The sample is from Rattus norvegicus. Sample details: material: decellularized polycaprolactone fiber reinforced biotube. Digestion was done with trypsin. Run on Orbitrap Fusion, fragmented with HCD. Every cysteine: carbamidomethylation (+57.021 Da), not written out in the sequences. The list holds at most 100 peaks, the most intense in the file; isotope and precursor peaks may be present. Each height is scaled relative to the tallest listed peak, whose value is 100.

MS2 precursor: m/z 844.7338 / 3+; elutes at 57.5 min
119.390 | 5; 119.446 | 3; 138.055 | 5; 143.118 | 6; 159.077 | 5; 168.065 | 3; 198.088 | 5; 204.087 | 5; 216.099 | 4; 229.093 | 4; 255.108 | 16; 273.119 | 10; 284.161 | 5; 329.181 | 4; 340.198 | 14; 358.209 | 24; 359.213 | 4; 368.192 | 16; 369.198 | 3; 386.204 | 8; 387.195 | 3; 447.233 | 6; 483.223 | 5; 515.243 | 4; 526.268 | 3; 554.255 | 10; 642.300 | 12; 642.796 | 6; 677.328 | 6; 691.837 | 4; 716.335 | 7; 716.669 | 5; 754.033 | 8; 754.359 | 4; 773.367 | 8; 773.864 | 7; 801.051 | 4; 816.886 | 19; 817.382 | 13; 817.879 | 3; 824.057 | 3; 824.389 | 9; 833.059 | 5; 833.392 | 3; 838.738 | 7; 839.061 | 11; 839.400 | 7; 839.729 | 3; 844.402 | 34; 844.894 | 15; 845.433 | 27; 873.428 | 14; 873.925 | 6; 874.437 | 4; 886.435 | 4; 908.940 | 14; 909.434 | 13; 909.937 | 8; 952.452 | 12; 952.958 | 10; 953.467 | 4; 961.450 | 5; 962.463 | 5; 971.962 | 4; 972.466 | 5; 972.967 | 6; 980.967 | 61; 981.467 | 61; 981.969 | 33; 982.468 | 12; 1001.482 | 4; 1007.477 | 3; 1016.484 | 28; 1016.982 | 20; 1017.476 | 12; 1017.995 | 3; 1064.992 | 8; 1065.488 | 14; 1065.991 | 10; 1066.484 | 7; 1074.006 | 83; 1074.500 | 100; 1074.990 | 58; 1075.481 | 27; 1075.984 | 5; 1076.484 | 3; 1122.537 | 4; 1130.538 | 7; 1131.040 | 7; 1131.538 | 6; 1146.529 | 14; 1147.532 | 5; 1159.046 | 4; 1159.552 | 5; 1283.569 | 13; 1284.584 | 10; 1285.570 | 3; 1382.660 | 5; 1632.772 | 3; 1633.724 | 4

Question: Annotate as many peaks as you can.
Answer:
y(5) 447.233
y(7) 677.328
y(8) 824.389
y(9) 961.450
y(11) 1146.529
y(12) 1283.569
y(12)^2 642.300
y(13) 1382.660
y(13)^2 691.837
y(14)^2 773.367
y(15) 1632.772
y(15)^2 816.886
y(16)^2 873.428
y(17)^2 908.940
y(18)^2 952.452
y(19)^2 980.967
y(20)^2 1016.484
y(21)^2 1074.006
y(22)^2 1130.538
y(23)^2 1159.046
b(3) 216.099
b(4) 273.119
b(5) 386.204
b(9) 716.335
y(19)-18^2 971.962
y(20)-18^2 1007.477
y(21)-18^2 1064.992
y(21)-17^2 1065.488
b(3)-18 198.088
b(4)-18 255.108
b(5)-18 368.192
b(6)-18 483.223
b(7)-18 554.255
a(5) 358.209
p-18^3 838.738
p-17^3 839.061
int GT 159.077
int GTGL 329.181
a(5) 13C 359.213
b(5)-18 13C 369.198
y(12)^2 13C 642.796
y(14)^2 13C 773.864
y(15)^2 13C 817.382
y(15)^2 13C2 817.879
p-17^3 13C 839.400
p-17^3 13C2 839.729
y(16)^2 13C 873.925
y(17)^2 13C 909.434
y(17)^2 13C2 909.937
y(18)^2 13C 952.958
y(18)^2 13C2 953.467
y(19)-18^2 13C 972.466
y(19)-18^2 13C2 972.967
y(19)^2 13C 981.467
y(19)^2 13C2 981.969
y(19)^2 13C3 982.468
y(20)^2 13C 1016.982
y(20)^2 13C2 1017.476
y(21)-17^2 13C 1065.991
y(21)-17^2 13C2 1066.484
y(21)^2 13C 1074.500
y(22)^2 13C 1131.040
y(22)^2 13C2 1131.538
y(11) 13C 1147.532
y(23)^2 13C 1159.552
y(12) 13C 1284.584

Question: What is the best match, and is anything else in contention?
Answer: GGTGLN[+0.9840]AGSALSYVHANHFTEAGGSR, probability 0.99

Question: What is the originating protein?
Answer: Collagen alpha-3(VI) chain (Col6a3, A0A8I6AHL9), residues 713 to 738 (not unique: other genes encoding it, 1).